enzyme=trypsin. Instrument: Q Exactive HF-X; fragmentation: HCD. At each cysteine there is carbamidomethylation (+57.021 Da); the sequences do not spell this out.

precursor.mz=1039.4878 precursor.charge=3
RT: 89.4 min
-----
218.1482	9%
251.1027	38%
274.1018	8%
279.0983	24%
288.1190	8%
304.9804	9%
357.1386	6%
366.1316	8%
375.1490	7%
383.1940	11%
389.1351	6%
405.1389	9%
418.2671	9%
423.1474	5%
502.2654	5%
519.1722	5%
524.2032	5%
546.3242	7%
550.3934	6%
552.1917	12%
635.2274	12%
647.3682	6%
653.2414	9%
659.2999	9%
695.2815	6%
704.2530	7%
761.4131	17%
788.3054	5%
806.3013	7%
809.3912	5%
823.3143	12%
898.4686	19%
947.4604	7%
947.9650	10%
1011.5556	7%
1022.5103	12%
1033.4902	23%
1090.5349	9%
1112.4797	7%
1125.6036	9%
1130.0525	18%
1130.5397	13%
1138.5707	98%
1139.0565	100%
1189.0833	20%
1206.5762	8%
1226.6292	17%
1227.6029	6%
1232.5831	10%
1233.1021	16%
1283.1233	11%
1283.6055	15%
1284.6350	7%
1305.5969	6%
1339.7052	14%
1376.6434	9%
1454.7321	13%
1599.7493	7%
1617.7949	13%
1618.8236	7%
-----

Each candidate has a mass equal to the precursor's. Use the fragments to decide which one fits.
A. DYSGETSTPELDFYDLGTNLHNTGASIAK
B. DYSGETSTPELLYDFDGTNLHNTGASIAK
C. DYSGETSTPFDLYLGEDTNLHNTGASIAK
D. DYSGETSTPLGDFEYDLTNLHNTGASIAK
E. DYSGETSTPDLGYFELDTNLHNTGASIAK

Result: D, DYSGETSTPLGDFEYDLTNLHNTGASIAK. The number of matched b and y ions is 18 for A, 18 for B, 18 for C, 22 for D and 20 for E.

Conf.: 99%
Peaks accounted for:
1138.5707,y21(2+)
251.1027,a2
279.0983,b2
1033.4902,y19(2+)
1189.0833,y22(2+)
898.4686,y9
1130.0525,y21-NH3(2+)
761.4131,y8
1226.6292,y12
1617.7949,y15
1454.7321,y14
823.3143,b8-H2O
552.1917,b5
635.2274,b6-H2O
1283.1233,y24(2+)
383.1940,internal PLGD
947.9650,y17(2+) 13C
1232.5831,y23(2+)
418.2671,y4
1125.6036,y11
659.2999,internal PLGDFE
653.2414,b6
405.1389,b4-H2O
218.1482,y2
366.1316,b3
274.1018,internal SGE
288.1190,internal GET
375.1490,internal SGET
1011.5556,y10
947.4604,y17(2+)
546.3242,y6
647.3682,y7
423.1474,b4